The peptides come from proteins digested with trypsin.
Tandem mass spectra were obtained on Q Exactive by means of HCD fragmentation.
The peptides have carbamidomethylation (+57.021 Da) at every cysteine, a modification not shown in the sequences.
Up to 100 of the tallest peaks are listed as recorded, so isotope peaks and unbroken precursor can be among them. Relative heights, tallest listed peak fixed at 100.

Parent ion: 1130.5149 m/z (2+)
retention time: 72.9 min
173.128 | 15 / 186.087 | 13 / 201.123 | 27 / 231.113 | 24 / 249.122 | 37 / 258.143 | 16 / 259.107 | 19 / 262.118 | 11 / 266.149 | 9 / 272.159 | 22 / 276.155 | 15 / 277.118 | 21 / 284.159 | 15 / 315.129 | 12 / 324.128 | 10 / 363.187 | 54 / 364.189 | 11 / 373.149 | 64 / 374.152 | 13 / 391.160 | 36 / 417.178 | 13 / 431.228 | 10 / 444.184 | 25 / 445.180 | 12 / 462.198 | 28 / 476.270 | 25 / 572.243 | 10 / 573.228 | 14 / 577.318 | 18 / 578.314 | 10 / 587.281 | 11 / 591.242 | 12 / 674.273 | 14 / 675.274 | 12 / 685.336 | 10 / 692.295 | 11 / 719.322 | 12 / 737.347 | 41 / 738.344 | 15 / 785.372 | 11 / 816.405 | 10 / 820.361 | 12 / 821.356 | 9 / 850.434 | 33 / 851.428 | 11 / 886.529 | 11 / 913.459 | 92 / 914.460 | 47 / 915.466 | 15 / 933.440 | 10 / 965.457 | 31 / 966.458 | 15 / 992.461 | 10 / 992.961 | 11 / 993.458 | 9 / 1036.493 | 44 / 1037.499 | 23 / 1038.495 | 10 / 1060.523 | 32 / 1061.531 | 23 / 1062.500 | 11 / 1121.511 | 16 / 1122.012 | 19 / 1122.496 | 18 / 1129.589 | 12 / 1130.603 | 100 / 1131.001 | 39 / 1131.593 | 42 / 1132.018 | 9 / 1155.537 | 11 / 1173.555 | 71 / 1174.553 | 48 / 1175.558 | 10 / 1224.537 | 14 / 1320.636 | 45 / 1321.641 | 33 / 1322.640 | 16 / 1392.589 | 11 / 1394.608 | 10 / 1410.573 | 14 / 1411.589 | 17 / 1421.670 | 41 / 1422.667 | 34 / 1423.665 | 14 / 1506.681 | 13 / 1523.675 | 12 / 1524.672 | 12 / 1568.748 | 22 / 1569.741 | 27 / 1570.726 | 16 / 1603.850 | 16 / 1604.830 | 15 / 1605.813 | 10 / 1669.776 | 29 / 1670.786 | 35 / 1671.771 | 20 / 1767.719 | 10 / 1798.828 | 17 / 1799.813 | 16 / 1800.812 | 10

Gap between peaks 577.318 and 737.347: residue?
The match is cysteine (C) with carbamidomethylation: gap 160.029, residue mass 160.031.

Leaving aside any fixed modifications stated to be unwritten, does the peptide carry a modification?
None to report.

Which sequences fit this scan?
* EFNAETFTFHADICTLSEK 99%

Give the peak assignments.
276.155	y2
363.187	y3
476.270	y4
577.318	y5
737.347	y6
850.434	y7
965.457	y8
1036.493	y9
1173.555	y10
587.281	y10++
1320.636	y11
1421.670	y12
1568.748	y13
1669.776	y14
1798.828	y15
992.461	y17++
277.118	b2
391.160	b3
462.198	b4
591.242	b5
692.295	b6
1224.537	b10
1523.675	b13
258.143	y2-H2O
1155.537	y10-H2O
259.107	b2-H2O
373.149	b3-H2O
444.184	b4-H2O
573.228	b5-H2O
674.273	b6-H2O
1392.589	b12-H2O
1767.719	b15-NH3
249.122	a2
1121.511	parent-H2O++
173.128	int LS-CO
186.087	int NA
201.123	int LS
262.118	int FN
315.129	int NAE
324.128	int HAD
364.189	y3 M+1
374.152	b3-H2O M+1
675.274	b6-H2O M+1
738.344	y6 M+1
966.458	y8 M+1
992.961	y17++ M+1
993.458	y17++ M+2
1037.499	y9 M+1
1038.495	y9 M+2
1122.012	parent-H2O++ M+1
1174.553	y10 M+1
1175.558	y10 M+2
1321.641	y11 M+1
1322.640	y11 M+2
1422.667	y12 M+1
1423.665	y12 M+2
1524.672	b13 M+1
1569.741	y13 M+1
1670.786	y14 M+1

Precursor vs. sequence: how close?
Theory gives m/z 1130.5150; the error is then -0.1 ppm.

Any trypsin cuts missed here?
No missed cleavages.

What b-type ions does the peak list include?
b2, b3, b4, b5, b6, b10 and b13.

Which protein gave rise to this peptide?
Albumin (ALB, P02768), residues 525 to 543.